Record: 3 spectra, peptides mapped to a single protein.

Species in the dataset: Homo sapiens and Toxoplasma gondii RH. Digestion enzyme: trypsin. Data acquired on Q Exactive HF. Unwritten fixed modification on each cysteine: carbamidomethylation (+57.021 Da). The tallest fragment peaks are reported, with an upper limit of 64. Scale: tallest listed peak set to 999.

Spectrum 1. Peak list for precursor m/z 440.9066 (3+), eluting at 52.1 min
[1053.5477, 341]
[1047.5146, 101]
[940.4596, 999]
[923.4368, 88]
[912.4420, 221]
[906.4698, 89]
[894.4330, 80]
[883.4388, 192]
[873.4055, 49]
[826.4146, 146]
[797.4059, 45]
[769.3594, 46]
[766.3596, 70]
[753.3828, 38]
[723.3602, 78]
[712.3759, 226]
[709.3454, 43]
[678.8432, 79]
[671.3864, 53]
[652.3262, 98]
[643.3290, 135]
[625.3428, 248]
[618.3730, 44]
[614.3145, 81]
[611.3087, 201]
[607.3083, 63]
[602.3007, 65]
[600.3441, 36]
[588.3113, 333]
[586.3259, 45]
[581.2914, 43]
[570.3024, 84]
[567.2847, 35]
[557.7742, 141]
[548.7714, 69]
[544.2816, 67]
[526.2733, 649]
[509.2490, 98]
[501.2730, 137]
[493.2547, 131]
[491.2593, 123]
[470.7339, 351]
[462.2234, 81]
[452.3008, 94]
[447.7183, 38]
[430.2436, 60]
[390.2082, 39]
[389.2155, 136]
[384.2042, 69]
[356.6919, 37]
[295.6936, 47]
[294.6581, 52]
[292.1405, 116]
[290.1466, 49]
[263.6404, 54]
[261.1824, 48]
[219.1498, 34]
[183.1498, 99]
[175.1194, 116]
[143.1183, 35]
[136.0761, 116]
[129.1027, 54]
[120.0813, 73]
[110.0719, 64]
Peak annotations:
y9: 940.4596
y4: 526.2733
y9++: 470.7339
y10: 1053.5477
y5: 625.3428
y6: 712.3759
y8: 883.4388
y7: 826.4146
y3: 389.2155
y1: 175.1194
y4-NH3: 509.2490
y9-NH3: 923.4368
y9-NH3++: 462.2234
y11+++: 384.2042
imm(H): 110.0719
y4++: 263.6404
y2: 290.1466
y6++: 356.6919
a2: 143.1183
y11-NH3++: 567.2847
Proposed sequence: VAPLGGNSVHVDR, probability 0.99

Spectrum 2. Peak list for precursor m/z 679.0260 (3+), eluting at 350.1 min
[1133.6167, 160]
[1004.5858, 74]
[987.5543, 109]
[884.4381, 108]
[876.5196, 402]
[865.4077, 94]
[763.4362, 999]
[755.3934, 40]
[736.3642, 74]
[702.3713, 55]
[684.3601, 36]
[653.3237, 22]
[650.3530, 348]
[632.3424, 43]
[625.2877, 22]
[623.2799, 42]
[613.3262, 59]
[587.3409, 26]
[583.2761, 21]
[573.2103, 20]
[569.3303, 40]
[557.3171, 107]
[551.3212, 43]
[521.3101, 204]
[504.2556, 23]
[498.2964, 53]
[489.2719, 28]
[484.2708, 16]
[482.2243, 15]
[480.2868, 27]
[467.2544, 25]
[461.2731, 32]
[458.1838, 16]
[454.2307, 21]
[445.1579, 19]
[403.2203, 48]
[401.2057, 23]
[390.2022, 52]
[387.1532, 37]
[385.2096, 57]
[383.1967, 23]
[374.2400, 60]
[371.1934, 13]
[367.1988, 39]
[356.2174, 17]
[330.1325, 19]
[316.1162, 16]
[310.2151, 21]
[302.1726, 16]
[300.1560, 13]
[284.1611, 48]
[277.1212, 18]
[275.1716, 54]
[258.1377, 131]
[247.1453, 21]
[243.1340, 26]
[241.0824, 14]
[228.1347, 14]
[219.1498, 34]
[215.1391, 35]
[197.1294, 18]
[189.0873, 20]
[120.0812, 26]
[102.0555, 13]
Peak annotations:
y6: 763.4362
y7: 876.5196
y5: 650.3530
y4: 521.3101
y9: 1133.6167
y8-NH3: 987.5543
b9-H2O: 884.4381
y8: 1004.5858
y3: 374.2400
b4-H2O: 385.2096
b7: 702.3713
y2: 275.1716
b5-H2O: 498.2964
LEF internal: 390.2022
b4: 403.2203
b3-H2O: 284.1611
y5-H2O: 632.3424
b8-H2O: 755.3934
b6-H2O: 569.3303
EEQ internal: 387.1532
b7-H2O: 684.3601
TL internal: 215.1391
FV-CO internal: 219.1498
LEFV internal: 489.2719
imm(F): 120.0812
b6: 587.3409
LE internal: 243.1340
TLAD internal: 401.2057
FV internal: 247.1453
b2: 189.0873
DAEE internal: 445.1579
AEE internal: 330.1325
TL-H2O internal: 197.1294
EF internal: 277.1212
ILE internal: 356.2174
b3: 302.1726
DAE internal: 316.1162
VQ internal: 228.1347
LAD internal: 300.1560
EQI internal: 371.1934
imm(E): 102.0555
Proposed sequence: STLTLADAEEQILEFVQK, probability 0.99

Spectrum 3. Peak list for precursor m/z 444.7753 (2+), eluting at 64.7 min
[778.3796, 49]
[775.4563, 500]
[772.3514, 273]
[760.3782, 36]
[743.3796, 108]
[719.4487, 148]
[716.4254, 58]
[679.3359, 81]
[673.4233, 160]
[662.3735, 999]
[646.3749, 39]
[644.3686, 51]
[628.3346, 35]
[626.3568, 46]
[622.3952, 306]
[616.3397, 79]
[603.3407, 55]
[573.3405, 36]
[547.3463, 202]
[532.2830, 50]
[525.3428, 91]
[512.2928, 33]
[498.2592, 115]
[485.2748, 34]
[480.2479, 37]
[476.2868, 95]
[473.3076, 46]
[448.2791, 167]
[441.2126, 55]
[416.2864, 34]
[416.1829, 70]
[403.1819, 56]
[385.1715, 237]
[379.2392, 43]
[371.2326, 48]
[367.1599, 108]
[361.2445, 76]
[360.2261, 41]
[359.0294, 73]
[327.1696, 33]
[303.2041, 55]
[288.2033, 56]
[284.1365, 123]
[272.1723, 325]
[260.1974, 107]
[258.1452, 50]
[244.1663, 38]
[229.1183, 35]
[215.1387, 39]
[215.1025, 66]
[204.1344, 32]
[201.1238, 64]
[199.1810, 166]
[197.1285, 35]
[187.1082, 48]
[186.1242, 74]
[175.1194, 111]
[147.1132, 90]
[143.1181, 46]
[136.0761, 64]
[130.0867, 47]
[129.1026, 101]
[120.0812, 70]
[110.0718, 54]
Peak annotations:
y6: 662.3735
y7: 775.4563
y5: 547.3463
y4: 448.2791
a2: 199.1810
y2: 260.1974
y1-H2O: 129.1026
y1: 147.1132
y3: 361.2445
DVST internal: 403.1819
y6-H2O: 644.3686
y1-NH3: 130.0867
Proposed sequence: IIDVSTIK, probability 0.99

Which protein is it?
Oligoribonuclease, putative (BN1205_094140, B6KA74, Toxoplasma gondii).

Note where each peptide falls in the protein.
STLTLADAEEQILEFVQK (262-279), VAPLGGNSVHVDR (286-298), IIDVSTIK (316-323).

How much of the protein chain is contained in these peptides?
39 of 367 amino acid residues (11%).